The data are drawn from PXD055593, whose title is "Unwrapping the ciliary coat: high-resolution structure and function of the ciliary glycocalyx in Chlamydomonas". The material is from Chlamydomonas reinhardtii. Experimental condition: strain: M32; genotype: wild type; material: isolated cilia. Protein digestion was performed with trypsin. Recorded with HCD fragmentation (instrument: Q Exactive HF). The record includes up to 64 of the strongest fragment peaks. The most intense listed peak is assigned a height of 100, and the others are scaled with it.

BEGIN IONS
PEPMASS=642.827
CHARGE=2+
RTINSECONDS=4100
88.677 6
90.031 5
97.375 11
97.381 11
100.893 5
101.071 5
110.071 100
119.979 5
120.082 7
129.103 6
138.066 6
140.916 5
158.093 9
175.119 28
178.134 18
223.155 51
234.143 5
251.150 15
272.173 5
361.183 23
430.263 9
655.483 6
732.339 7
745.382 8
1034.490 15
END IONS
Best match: HIASMGLVDGER
How sure: 90%
Molecular formula: C53H89N17O18S
Theoretical neutral mass: 1283.6292 Da
Matched intensity: 67%
Bonds covered: 4 of 11
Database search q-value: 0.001
Observed mass: 1283.639 Da
Order not shown by the fragments: H1-I2, A3-M5, G6-D9, G10-E11
Fragment annotation: 110.071 H immonium, 223.155 a2, 175.119 y1, 361.183 y3, 251.150 b2, 1034.490 y10, 158.093 y1-NH3, 745.382 y7